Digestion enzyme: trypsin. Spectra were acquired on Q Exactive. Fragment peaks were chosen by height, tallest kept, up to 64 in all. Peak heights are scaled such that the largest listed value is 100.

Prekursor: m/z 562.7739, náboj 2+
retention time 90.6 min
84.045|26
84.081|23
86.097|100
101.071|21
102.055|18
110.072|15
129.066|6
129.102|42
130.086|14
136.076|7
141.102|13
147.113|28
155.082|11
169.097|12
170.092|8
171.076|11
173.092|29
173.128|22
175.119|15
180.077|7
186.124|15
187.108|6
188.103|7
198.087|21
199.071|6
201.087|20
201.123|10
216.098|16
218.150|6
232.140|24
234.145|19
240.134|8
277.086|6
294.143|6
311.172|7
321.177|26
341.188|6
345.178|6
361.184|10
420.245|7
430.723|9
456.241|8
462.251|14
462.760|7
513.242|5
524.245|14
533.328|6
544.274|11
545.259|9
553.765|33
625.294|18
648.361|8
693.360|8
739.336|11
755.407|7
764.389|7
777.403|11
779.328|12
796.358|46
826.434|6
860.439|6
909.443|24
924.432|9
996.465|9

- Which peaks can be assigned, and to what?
  175.119 is y(1) +R, 232.140 is y(2) +G, 361.184 is y(3) +E, 524.245 is y(4) +Y, 625.294 is y(5) +T, 739.336 is y(6) +N, 796.358 is y(7) +G, 909.443 is y(8) +I, 216.098 is b(2) +QS, 779.328 is y(7)-NH3, 198.087 is b(2)-H2O, 199.071 is b(2)-NH3, 311.172 is b(3)-H2O, 101.071 is a(1), 188.103 is a(2), 553.765 is p-H2O(2+), 173.128 is int SI-CO, 201.123 is int SI, 84.045 is E-H2O immonium, 86.097 is L/I immonium, 102.055 is E immonium, 136.076 is Y immonium

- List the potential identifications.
  QSIGNTYEGR
Certainty: good

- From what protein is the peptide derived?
  Carboxypeptidase B (cpb1, F1QJN9), residues 141 to 150.

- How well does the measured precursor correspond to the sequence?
  From the calculated m/z, 562.7702, an error of +6.6 ppm follows.

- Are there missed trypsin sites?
  None were missed.

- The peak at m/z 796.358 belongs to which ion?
  The peak at m/z 796.358 is assigned to y(7), which represents the last 7 residues (GNTYEGR), charge 1+.